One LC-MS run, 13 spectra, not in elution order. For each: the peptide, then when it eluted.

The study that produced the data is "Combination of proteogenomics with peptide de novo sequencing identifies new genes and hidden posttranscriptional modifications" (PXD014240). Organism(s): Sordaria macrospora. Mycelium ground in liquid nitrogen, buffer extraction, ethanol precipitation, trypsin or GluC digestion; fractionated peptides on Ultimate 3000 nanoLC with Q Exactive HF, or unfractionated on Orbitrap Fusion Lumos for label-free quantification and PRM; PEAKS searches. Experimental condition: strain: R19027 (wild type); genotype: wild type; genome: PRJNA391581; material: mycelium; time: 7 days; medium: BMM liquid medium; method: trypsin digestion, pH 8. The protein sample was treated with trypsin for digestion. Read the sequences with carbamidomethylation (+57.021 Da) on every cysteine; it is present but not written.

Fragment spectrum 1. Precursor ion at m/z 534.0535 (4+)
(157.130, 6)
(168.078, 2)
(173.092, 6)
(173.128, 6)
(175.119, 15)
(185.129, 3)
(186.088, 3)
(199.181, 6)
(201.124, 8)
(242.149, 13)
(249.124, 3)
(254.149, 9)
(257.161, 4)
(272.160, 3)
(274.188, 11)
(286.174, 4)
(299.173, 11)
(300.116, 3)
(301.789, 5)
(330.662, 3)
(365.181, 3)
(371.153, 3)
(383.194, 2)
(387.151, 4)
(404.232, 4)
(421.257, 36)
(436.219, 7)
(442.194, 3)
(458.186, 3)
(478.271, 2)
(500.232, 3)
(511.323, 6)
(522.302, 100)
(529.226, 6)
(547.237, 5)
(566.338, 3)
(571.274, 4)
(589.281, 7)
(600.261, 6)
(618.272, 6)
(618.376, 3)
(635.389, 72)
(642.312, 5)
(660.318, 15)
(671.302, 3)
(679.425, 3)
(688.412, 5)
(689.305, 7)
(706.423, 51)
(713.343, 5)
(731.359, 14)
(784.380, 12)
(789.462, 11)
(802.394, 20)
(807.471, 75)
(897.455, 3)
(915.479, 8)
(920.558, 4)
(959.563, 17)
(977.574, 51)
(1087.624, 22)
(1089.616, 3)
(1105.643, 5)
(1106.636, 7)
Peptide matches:
#1 ISSETAAAALLQGLTALTFVR - 99%
Peaks accounted for: 173.092 = int TA, 173.128 = a2, 175.119 = y1, 185.129 = int AL, 186.088 = int QG, 201.124 = b2, 242.149 = int LQ, 249.124 = int TF, 254.149 = int GLT-H2O, 257.161 = y2-NH3, 272.160 = int GLT, 274.188 = y2, 286.174 = int LTA, 299.173 = int LQG, 421.257 = y3, 500.232 = b5-H2O, 522.302 = y4, 571.274 = b6-H2O, 589.281 = b6, 635.389 = y5, 642.312 = b7-H2O, 660.318 = b7, 688.412 = y6-H2O, 706.423 = y6, 713.343 = b8-H2O, 731.359 = b8, 784.380 = b9-H2O, 789.462 = y7-H2O, 802.394 = b9, 807.471 = y7, 897.455 = b10-H2O, 915.479 = b10, 920.558 = y8, 959.563 = y9-H2O, 977.574 = y9, 1087.624 = y10-H2O, 1105.643 = y10
Eluted at 120.8 min

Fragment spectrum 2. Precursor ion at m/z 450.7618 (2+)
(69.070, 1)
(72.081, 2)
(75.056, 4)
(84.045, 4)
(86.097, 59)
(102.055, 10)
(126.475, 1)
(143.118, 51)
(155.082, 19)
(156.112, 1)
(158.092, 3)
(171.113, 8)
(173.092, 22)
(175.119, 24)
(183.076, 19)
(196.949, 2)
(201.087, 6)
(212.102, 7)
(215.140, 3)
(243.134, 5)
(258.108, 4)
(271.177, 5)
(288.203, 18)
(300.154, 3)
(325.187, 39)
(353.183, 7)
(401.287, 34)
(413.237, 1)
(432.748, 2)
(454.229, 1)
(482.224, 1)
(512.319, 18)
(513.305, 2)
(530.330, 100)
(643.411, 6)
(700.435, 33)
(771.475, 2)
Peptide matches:
#1 EAGIELLR - 99%
Peaks accounted for: 84.045 = Imm-E-H2O, 86.097 = Imm-L/I, 102.055 = a1, 143.118 = int GI-CO, 158.092 = y1-NH3, 171.113 = int GI, 173.092 = a2, 175.119 = y1, 183.076 = b2-H2O, 201.087 = b2, 215.140 = int IE-CO, 243.134 = int IE, 258.108 = b3, 271.177 = y2-NH3, 288.203 = y2, 300.154 = int GIE, 353.183 = b4-H2O, 401.287 = y3, 413.237 = int GIEL, 482.224 = b5-H2O, 512.319 = y4-H2O, 513.305 = y4-NH3, 530.330 = y4, 643.411 = y5, 700.435 = y6, 771.475 = y7
Eluted at 43.2 min

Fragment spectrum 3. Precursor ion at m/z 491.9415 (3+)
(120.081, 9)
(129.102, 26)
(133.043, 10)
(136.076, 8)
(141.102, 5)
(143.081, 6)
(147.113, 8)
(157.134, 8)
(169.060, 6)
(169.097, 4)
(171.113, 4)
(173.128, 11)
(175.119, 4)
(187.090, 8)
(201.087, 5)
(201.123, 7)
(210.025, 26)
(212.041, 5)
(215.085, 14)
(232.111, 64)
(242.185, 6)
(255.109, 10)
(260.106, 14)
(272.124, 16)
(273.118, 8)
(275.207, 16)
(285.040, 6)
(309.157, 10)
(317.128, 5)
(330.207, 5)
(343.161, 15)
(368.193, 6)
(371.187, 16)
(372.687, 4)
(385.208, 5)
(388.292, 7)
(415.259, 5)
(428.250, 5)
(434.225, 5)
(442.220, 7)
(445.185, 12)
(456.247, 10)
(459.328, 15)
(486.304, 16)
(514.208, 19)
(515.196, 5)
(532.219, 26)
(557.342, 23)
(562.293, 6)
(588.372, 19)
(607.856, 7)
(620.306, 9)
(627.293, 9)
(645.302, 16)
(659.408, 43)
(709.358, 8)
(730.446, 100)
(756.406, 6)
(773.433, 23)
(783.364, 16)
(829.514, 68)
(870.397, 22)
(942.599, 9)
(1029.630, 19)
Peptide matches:
#1 CVGQSIVAAEALKK - 99%
Peaks accounted for: 129.102 = y1-H2O, 133.043 = a1, 143.081 = int AA, 147.113 = y1, 171.113 = int VA, 173.128 = int SI-CO, 201.087 = int AE, 201.123 = int SI, 232.111 = a2, 242.185 = int LK, 255.109 = int GQS-H2O, 260.106 = b2, 272.124 = int AAE, 273.118 = int GQS, 275.207 = y2, 317.128 = b3, 330.207 = y6++, 343.161 = int AAEA, 385.208 = int AEAL, 388.292 = y3, 415.259 = y8++, 428.250 = int QSIV, 445.185 = b4, 459.328 = y4, 514.208 = b5-H2O, 515.196 = b5-NH3, 532.219 = b5, 588.372 = y5, 607.856 = y12++, 627.293 = b6-H2O, 645.302 = b6, 659.408 = y6, 730.446 = y7, 829.514 = y8, 942.599 = y9, 1029.630 = y10
Eluted at 32.8 min

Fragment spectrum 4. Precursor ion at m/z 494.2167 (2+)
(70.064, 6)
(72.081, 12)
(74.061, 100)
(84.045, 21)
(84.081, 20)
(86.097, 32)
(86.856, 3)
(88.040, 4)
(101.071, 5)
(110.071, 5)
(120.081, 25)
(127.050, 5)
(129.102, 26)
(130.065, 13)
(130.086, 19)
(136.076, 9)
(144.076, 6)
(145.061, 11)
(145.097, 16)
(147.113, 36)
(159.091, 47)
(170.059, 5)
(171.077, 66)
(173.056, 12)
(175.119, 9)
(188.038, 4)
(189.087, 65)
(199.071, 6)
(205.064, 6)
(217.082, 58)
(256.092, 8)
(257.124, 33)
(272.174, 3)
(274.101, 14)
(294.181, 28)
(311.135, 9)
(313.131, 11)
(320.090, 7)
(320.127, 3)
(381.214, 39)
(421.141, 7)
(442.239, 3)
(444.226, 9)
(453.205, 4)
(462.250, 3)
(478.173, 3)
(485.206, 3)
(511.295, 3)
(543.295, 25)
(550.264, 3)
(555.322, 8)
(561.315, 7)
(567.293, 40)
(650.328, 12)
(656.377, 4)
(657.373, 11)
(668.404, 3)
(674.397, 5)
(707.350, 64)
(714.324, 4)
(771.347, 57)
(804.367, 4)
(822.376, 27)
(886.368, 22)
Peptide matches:
#1 TDGM[Oxidation]WSFK - 99%
Peaks accounted for: 74.061 = a1, 84.081 = Imm-K-NH3, 88.040 = Imm-D, 120.081 = Imm-F, 129.102 = y1-H2O, 130.086 = y1-NH3, 145.061 = int DG-CO, 147.113 = y1, 159.091 = Imm-W, 173.056 = int DG, 189.087 = a2, 199.071 = b2-H2O, 205.064 = int GM[Oxidation], 217.082 = b2, 256.092 = b3-H2O, 274.101 = b3, 294.181 = y2, 320.090 = int DGM[Oxidation], 381.214 = y3, 421.141 = b4, 478.173 = int GM[Oxidation]WS, 485.206 = precursor-H2O++, 550.264 = y4-NH3, 567.293 = y4, 650.328 = y5-CH4SO, 707.350 = y6-CH4SO, 714.324 = y5, 771.347 = y6, 822.376 = y7-CH4SO, 886.368 = y7
Eluted at 33.6 min

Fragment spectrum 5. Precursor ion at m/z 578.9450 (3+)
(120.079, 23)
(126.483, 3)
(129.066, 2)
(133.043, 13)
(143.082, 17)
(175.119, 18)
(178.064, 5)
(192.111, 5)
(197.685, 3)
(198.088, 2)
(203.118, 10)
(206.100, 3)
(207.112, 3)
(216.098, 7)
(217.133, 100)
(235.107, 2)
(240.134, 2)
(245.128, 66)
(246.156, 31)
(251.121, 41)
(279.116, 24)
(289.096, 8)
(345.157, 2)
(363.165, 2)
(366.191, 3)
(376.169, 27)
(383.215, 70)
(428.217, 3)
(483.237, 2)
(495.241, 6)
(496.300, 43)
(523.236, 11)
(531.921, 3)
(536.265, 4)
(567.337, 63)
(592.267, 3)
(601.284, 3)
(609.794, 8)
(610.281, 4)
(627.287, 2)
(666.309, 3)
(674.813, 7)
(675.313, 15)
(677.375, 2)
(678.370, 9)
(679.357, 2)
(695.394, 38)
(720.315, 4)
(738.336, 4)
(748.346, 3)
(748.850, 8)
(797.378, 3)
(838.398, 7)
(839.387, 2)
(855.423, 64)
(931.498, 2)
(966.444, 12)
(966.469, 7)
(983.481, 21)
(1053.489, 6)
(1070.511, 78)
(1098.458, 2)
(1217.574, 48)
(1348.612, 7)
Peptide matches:
#1 AAPFMFSQCQAIHAR - 99%
Peaks accounted for: 120.079 = Imm-F, 133.043 = Imm-C(cam), 143.082 = b2, 175.119 = y1, 192.111 = y3++, 198.088 = int SQ-H2O, 207.112 = int FS-CO, 216.098 = int SQ, 217.133 = int PF-CO, 235.107 = int FS, 240.134 = b3, 245.128 = int PF, 246.156 = y2, 251.121 = int FM-CO, 279.116 = int FM, 289.096 = int QC, 345.157 = int FSQ-H2O, 363.165 = int FSQ, 366.191 = y3-NH3, 376.169 = int PFM, 383.215 = y3, 428.217 = y7++, 496.300 = y4, 523.236 = int PFMF, 567.337 = y5, 666.309 = y11-NH3++, 674.813 = y11++, 678.370 = y6-NH3, 695.394 = y6, 748.346 = y12++, 838.398 = y7-NH3, 855.423 = y7, 966.469 = y8-NH3, 983.481 = y8, 1053.489 = y9-NH3, 1070.511 = y9, 1217.574 = y10, 1348.612 = y11
Eluted at 44.6 min

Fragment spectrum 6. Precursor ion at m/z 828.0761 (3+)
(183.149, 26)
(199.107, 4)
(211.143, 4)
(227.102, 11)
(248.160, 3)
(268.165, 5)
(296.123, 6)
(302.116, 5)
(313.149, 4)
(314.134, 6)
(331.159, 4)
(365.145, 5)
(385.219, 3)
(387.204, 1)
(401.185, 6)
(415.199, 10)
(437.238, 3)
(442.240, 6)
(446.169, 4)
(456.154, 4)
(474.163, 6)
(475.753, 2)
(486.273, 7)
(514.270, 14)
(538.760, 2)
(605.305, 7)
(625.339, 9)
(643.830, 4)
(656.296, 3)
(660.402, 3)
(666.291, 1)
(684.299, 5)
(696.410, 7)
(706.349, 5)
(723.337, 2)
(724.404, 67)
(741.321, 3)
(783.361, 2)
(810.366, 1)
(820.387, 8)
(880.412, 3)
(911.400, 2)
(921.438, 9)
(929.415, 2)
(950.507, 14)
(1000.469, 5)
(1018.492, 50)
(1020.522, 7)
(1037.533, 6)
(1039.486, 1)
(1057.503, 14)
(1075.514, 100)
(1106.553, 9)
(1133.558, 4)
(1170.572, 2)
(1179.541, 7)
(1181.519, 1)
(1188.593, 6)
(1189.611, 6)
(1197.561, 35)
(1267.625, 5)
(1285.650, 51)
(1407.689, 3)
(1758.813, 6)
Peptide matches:
#1 VPGM[Oxidation]IPIPESCPIGPTNTYGHTK - 98%
Peaks accounted for: 183.149 = int IP-CO, 199.107 = int PT, 211.143 = int IP, 227.102 = int PE, 248.160 = y2, 268.165 = int PIG, 296.123 = int PES-H2O, 302.116 = int PGM[Oxidation], 313.149 = int PTN, 314.134 = int PES, 385.219 = y3, 401.185 = b4, 415.199 = int PGM[Oxidation]I, 437.238 = int PIPE, 442.240 = y4, 474.163 = int PESC, 486.273 = a5, 514.270 = b5, 605.305 = y5, 625.339 = int PGM[Oxidation]IPI, 660.402 = b7-CH4SO, 684.299 = int PIPESC, 696.410 = a7, 706.349 = y6, 723.337 = y13++, 724.404 = b7, 820.387 = y7, 921.438 = y8, 950.507 = b9, 1000.469 = y9-H2O, 1018.492 = y9, 1037.533 = b10, 1057.503 = y10-H2O, 1075.514 = y10, 1133.558 = b11-CH4SO, 1170.572 = y11-H2O, 1179.541 = b11-H2O, 1188.593 = y11, 1197.561 = b11, 1267.625 = y12-H2O, 1285.650 = y12, 1407.689 = b13, 1758.813 = y16
Eluted at 55.0 min

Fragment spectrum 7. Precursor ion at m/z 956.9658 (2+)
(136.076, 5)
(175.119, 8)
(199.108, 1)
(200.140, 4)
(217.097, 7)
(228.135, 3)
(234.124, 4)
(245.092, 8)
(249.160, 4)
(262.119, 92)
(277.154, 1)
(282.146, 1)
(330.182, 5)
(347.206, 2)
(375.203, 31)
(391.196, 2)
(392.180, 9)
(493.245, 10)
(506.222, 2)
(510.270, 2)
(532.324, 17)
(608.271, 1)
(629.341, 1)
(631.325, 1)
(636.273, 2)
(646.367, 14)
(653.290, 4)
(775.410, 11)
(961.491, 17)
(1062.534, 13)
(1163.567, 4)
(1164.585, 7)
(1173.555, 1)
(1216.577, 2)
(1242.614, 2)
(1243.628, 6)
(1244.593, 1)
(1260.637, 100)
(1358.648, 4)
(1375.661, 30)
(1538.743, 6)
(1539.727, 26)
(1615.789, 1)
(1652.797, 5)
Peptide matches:
#1 FNLYDPTTWENPFIR - 99%
Peaks accounted for: 136.076 = Imm-Y, 175.119 = y1, 199.108 = int PT, 200.140 = int NL-CO, 228.135 = int NL, 234.124 = a2, 245.092 = b2-NH3, 249.160 = int LY-CO, 262.119 = b2, 277.154 = int LY, 347.206 = a3, 375.203 = b3, 391.196 = int NLY, 392.180 = int LYD, 506.222 = int NLYD, 532.324 = y4, 629.341 = y5-NH3, 646.367 = y5, 653.290 = b5, 775.410 = y6, 961.491 = y7, 1062.534 = y8, 1260.637 = y10, 1358.648 = y11-NH3, 1375.661 = y11
Eluted at 99.6 min

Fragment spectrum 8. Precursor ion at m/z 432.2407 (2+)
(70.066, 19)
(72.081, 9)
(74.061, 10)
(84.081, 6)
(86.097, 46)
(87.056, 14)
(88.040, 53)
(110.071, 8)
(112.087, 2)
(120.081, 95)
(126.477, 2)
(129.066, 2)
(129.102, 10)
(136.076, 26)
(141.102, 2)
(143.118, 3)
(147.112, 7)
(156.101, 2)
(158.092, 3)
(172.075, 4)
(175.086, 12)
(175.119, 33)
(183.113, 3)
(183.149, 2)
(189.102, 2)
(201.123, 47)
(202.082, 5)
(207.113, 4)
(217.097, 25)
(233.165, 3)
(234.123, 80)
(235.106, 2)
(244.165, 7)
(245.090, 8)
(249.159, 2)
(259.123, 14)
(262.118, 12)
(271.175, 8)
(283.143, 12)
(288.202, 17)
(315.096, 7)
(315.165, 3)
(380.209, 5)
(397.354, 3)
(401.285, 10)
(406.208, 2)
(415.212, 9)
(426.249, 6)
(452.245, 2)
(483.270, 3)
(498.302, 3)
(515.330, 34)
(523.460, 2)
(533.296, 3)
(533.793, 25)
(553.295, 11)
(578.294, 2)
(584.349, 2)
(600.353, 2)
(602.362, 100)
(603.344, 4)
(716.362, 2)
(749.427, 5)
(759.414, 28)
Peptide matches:
#1 NFSNILR - 99%
Peaks accounted for: 86.097 = Imm-L/I, 87.056 = a1, 112.087 = Imm-R-NH3, 120.081 = Imm-F, 158.092 = y1-NH3, 175.119 = y1, 202.082 = int SN, 207.113 = int FS-CO, 217.097 = int FS-H2O, 234.123 = a2, 235.106 = int FS, 245.090 = b2-NH3, 262.118 = b2, 271.175 = y2-NH3, 288.202 = y2, 315.165 = int SNI, 401.285 = y3, 498.302 = y4-NH3, 515.330 = y4, 584.349 = y5-H2O, 602.362 = y5, 749.427 = y6
Eluted at 34.5 min

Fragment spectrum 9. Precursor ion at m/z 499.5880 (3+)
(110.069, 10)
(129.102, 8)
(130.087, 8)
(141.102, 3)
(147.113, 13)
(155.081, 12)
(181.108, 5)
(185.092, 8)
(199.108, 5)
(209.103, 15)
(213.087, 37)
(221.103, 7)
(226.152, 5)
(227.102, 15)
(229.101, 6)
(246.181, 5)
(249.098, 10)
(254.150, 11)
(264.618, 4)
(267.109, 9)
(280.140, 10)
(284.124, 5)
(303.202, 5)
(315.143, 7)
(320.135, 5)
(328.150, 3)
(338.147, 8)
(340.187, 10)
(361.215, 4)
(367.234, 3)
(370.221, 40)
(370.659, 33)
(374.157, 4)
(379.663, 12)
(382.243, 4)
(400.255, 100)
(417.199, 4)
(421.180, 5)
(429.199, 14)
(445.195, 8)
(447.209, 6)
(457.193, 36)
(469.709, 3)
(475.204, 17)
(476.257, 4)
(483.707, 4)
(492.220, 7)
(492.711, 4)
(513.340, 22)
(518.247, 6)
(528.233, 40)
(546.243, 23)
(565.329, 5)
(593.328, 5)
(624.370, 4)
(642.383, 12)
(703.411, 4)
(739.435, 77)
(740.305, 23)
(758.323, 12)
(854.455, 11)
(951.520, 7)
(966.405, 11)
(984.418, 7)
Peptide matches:
#1 EHAHAPDPEIPGVK - 99%
Peaks accounted for: 110.069 = Imm-H, 129.102 = y1-H2O, 130.087 = y1-NH3, 147.113 = y1, 155.081 = int PG, 181.108 = int HA-CO, 185.092 = int PD-CO, 199.108 = int PE-CO, 209.103 = int HA, 213.087 = int PD, 227.102 = int PE, 229.101 = b4-H2O++, 246.181 = y2, 249.098 = b2-H2O, 254.150 = int PGV, 264.618 = b5-H2O++, 267.109 = b2, 280.140 = int AHA, 284.124 = int APD, 303.202 = y3, 320.135 = b3-H2O, 338.147 = b3, 340.187 = int PEI, 361.215 = y7-H2O++, 367.234 = int IPGV, 370.221 = y7++, 370.659 = b7-H2O++, 379.663 = b7++, 382.243 = y4-H2O, 400.255 = y4, 417.199 = int HAHA, 421.180 = int HAPD, 447.209 = a4, 457.193 = b4-H2O, 475.204 = b4, 476.257 = y9++, 483.707 = b9-H2O++, 492.711 = b9++, 513.340 = y5, 518.247 = a5, 528.233 = b5-H2O, 546.243 = b5, 593.328 = int PEIPGV, 624.370 = y6-H2O, 642.383 = y6, 739.435 = y7, 740.305 = b7-H2O, 758.323 = b7, 854.455 = y8, 951.520 = y9, 966.405 = b9-H2O, 984.418 = b9
Eluted at 22.0 min

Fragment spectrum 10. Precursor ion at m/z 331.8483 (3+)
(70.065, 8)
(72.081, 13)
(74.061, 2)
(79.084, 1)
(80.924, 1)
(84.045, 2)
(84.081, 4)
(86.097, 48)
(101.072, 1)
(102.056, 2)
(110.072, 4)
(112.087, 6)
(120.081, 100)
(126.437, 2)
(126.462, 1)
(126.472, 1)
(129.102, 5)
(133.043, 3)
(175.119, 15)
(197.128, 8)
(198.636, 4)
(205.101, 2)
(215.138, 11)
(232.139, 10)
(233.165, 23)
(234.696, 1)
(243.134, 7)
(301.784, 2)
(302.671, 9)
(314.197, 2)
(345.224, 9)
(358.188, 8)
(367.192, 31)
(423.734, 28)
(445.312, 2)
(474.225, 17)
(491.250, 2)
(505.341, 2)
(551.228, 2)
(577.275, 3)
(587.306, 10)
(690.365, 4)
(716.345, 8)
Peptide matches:
#1 FIEICRR - 98%
Peaks accounted for: 84.045 = Imm-E-H2O, 86.097 = Imm-L/I, 102.056 = Imm-E, 112.087 = Imm-R-NH3, 120.081 = Imm-F, 133.043 = Imm-C(cam), 175.119 = y1, 215.138 = int IE-CO, 233.165 = a2, 243.134 = int IE, 302.671 = y4++, 314.197 = y2-NH3, 358.188 = y5-H2O++, 367.192 = y5++, 423.734 = y6++, 474.225 = y3-NH3, 491.250 = y3, 587.306 = y4-NH3, 716.345 = y5-NH3
Eluted at 19.0 min

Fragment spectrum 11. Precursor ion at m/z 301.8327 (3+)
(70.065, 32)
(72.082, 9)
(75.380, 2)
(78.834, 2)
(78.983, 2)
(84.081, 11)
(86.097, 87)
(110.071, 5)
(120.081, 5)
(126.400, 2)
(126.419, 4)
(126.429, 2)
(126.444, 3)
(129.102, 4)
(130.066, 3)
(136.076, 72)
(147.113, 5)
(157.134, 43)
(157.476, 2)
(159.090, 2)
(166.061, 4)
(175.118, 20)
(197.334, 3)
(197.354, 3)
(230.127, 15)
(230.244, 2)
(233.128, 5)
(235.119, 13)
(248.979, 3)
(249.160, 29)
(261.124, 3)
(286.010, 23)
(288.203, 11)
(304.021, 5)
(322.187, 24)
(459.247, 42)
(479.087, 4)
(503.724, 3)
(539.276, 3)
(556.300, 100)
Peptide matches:
#1 ALYPHFR - 85%
Peaks accounted for: 70.065 = Imm-P, 86.097 = Imm-L/I, 110.071 = Imm-H, 120.081 = Imm-F, 136.076 = Imm-Y, 157.134 = a2, 175.118 = y1, 230.127 = y3++, 233.128 = int YP-CO, 235.119 = int PH, 261.124 = int YP, 322.187 = y2, 459.247 = y3, 539.276 = y4-NH3, 556.300 = y4
Eluted at 23.2 min

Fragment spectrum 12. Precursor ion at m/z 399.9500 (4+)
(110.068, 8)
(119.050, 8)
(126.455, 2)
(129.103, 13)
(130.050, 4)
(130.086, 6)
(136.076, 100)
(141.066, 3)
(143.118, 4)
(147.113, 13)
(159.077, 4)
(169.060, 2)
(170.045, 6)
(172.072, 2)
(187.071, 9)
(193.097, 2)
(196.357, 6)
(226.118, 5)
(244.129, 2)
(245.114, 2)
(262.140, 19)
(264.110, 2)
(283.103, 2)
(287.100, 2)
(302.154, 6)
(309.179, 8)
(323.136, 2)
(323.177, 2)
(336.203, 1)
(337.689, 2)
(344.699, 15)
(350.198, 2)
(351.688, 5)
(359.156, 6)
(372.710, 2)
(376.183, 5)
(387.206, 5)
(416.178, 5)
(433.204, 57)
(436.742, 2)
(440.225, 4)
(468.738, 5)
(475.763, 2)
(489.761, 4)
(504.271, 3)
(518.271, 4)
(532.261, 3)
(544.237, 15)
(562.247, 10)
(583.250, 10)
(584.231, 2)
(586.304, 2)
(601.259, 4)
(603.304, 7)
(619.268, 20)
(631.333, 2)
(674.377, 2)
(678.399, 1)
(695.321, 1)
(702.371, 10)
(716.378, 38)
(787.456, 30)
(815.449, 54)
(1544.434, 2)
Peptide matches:
#1 HKEHIAVYGEGNDK - 99%
Peaks accounted for: 129.103 = y1-H2O, 130.086 = y1-NH3, 136.076 = Imm-Y, 147.113 = y1, 159.077 = int GE-CO, 169.060 = int GE-H2O, 172.072 = int GN, 187.071 = int GE, 244.129 = y2-H2O, 245.114 = y2-NH3, 262.140 = y2, 287.100 = int GND, 323.177 = b5++, 359.156 = y3-NH3, 376.183 = y3, 416.178 = y4-NH3, 433.204 = y4, 489.761 = b8++, 504.271 = a4, 518.271 = b9++, 532.261 = b4, 544.237 = y5-H2O, 562.247 = y5, 601.259 = y6-H2O, 619.268 = y6, 716.378 = b6, 787.456 = a7, 815.449 = b7
Eluted at 3.7 min

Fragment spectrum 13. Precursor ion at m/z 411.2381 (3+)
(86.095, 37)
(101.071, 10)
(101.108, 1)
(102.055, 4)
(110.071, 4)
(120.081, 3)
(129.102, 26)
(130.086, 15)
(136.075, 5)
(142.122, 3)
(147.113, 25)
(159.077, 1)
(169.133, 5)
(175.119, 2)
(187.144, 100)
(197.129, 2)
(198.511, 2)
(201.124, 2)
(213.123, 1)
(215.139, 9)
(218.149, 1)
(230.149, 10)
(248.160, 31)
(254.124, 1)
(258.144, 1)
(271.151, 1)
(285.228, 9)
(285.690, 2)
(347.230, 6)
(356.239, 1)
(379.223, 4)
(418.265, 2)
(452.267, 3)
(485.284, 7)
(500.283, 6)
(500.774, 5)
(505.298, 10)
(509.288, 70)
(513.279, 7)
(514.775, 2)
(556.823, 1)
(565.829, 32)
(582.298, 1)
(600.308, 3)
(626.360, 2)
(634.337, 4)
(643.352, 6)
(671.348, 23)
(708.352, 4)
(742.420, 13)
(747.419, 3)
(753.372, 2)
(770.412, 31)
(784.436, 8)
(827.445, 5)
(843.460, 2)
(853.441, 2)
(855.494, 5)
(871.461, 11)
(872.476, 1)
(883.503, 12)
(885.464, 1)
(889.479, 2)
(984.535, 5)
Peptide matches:
#1 TLNRLESAVTK - 99%
Peaks accounted for: 86.095 = Imm-L/I, 101.108 = Imm-K, 102.055 = Imm-E, 129.102 = y1-H2O, 130.086 = y1-NH3, 147.113 = y1, 159.077 = int SA, 187.144 = a2, 197.129 = b2-H2O, 201.124 = y4-NH3++, 215.139 = b2, 230.149 = y2-H2O, 248.160 = y2, 258.144 = int SAV, 271.151 = int NR, 347.230 = y3, 418.265 = y4, 452.267 = y8++, 485.284 = b4, 500.283 = y9-H2O++, 500.774 = y9-NH3++, 505.298 = y5, 509.288 = y9++, 513.279 = int NRLE, 556.823 = y10-H2O++, 565.829 = y10++, 634.337 = y6, 747.419 = y7
Eluted at 18.8 min